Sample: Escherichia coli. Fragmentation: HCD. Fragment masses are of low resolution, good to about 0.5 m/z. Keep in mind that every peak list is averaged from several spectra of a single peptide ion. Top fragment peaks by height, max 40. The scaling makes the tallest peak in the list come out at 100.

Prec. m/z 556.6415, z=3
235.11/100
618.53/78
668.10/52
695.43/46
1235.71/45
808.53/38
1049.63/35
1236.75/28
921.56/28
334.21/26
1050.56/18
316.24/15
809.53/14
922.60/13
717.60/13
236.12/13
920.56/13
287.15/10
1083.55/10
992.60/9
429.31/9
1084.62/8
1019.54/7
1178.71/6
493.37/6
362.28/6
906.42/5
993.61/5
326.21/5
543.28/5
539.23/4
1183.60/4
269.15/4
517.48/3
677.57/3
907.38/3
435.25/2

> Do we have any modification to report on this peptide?
Yes, the peptide is modified: a heavy SILAC label on L13.

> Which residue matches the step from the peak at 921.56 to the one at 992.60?
The residue matching the gap of 71.04 is alanine (A), residue mass 71.04.

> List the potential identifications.
1. AYVVGEGALIHEL[Label:13C(6)]YK	99%

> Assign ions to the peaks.
429.31 [y(3)], 695.43 [y(5)], 808.53 [y(6)], 921.56 [y(7)], 992.60 [y(8)], 1049.63 [y(9)], 1178.71 [y(10)], 1235.71 [y(11)], 618.53 [y(11)++], 668.10 [y(12)++], 717.60 [y(13)++], 235.11 [b(2)], 334.21 [b(3)], 316.24 [b(3)-H2O], 809.53 [y(6) isotope], 922.60 [y(7) isotope], 993.61 [y(8) isotope], 1050.56 [y(9) isotope], 1236.75 [y(11) isotope]

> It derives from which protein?
Ribonucleotide monophosphatase NagD (nagD, P0AF24), residues 87 to 101.

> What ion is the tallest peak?
The peak at m/z 235.11 is the ion b(2), which here means the first 2 residues (AY), charge 1+.